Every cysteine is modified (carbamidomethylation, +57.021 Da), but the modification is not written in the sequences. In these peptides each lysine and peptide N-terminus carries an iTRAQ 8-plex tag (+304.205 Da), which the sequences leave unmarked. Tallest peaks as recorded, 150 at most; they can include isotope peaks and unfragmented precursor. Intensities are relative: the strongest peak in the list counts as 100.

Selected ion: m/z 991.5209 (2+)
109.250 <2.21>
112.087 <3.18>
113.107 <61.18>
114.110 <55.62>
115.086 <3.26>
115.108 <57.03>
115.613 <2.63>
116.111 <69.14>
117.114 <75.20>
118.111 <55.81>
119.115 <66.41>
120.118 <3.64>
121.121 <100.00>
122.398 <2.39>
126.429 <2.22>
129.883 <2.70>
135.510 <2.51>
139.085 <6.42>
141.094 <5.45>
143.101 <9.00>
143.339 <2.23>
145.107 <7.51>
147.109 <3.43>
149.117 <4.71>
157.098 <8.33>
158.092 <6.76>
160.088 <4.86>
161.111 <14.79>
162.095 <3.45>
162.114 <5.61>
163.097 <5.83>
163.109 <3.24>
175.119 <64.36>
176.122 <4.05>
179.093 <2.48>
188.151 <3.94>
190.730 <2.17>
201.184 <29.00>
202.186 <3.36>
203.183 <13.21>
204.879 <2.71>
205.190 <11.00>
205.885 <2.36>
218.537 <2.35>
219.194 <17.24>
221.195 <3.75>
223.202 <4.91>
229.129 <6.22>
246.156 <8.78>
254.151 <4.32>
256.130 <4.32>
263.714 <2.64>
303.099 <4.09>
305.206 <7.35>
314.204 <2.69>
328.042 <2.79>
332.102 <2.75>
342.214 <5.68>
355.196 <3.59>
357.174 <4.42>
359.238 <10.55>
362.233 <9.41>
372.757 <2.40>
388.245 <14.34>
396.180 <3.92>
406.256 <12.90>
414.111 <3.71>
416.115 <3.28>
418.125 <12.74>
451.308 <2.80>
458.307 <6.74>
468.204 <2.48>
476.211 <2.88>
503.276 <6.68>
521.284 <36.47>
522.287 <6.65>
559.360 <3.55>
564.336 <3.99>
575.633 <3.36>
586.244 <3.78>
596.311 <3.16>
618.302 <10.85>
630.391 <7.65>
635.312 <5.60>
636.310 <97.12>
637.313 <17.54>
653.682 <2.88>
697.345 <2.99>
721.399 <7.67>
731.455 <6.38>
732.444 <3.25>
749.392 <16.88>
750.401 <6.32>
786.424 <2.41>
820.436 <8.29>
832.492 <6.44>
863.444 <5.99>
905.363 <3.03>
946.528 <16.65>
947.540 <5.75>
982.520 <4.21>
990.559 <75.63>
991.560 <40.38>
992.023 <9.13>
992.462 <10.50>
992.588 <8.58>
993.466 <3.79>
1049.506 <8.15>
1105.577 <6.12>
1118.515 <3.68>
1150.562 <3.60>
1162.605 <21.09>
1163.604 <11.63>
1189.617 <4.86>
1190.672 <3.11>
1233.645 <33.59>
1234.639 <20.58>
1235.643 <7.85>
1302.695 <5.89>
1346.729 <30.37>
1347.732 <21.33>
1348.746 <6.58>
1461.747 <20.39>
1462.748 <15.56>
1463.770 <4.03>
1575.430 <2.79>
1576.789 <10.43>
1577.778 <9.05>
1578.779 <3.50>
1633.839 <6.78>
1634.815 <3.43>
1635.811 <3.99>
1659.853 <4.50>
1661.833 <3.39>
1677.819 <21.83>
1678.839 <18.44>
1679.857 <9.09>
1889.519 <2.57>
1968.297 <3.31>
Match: TN(+0.98)DIAGDGTTTATVLAR
Posterior probability: 99%
Alternatives: -
Mods: deamidation on N2 | Chemical formula: C75[13C]7H140N23[15N]O32 | Mass error: +0.1 ppm | From protein: Mitochondria-targeted chaperonin (CPN60_1, B7FQ72) | Residues: 105-121 | Protein's organism: Phaeodactylum tricornutum | Stretches of unproven order: D7-G8
Peak labels:
m/z 121.12: reporter ion
m/z 636.31: b3
m/z 117.11: reporter ion
m/z 116.11: reporter ion
m/z 119.12: reporter ion
m/z 175.12: y1
m/z 113.11: reporter ion
m/z 115.11: reporter ion
m/z 118.11: reporter ion
m/z 114.11: reporter ion
m/z 521.28: b2
m/z 1233.65: y13
m/z 1346.73: y14
m/z 1347.73: y14 iso1
m/z 1162.61: y12
m/z 1234.64: y13 iso1
m/z 1461.75: y15
m/z 637.31: b3 iso1
m/z 749.39: b4
m/z 1462.75: y15 iso1
m/z 406.26: b1
m/z 1163.60: y12 iso1
m/z 618.30: b3-H2O
m/z 359.24: y3
m/z 1576.79: y16
m/z 246.16: y2
m/z 820.44: b5
m/z 1049.51: b8
m/z 1235.64: y13 iso2
m/z 721.40: a4
m/z 630.39: y6
m/z 158.09: y1-NH3
m/z 458.31: y4
m/z 503.28: b2-H2O
m/z 522.29: b2 iso1
m/z 1348.75: y14 iso2
m/z 832.49: y8
m/z 731.46: y7
m/z 750.40: b4 iso1
m/z 229.13: y2-NH3
m/z 1105.58: y11
m/z 342.21: y3-NH3
m/z 357.17: int(DIAG)
m/z 982.52: precursor-H2O²⁺
m/z 176.12: y1 iso1
m/z 120.12: reporter ion
m/z 1150.56: b9
m/z 559.36: y5
m/z 112.09: Imm-R-NH3

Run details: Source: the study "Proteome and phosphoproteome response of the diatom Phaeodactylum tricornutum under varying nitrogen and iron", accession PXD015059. Sample: Phaeodactylum tricornutum. Sample details: material: cells. The digestion used trypsin. Acquired on LTQ Orbitrap Velos.